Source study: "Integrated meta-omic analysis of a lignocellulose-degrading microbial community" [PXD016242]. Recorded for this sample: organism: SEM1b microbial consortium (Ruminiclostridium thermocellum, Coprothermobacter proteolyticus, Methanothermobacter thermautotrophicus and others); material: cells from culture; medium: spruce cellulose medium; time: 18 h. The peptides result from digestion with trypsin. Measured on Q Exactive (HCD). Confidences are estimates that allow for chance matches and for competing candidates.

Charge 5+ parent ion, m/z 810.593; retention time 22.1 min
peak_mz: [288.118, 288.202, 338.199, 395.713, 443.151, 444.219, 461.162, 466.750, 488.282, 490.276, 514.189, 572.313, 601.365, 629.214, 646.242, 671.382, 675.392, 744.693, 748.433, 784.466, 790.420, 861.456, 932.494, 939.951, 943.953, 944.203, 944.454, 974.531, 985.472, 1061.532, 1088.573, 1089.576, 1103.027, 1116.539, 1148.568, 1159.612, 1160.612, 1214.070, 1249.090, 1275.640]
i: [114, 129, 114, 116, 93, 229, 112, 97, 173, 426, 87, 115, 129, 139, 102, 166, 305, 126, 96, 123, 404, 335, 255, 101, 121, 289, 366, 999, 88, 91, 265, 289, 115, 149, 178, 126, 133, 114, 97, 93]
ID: YLGETIDIHSGGQDLVFPHHENEIAQSEAAN[Deamidated]GKPFAR
Probability correct: 60%
Other candidates: none close
Peak assignments:
ion	m/z
internal GET	288.118
y6++	338.199
y7++	395.713
y9++	466.750
y4	490.276
y6	675.392
y7	790.420
y8	861.456
y9	932.494
y18++	985.472
y10	1061.532
y11	1148.568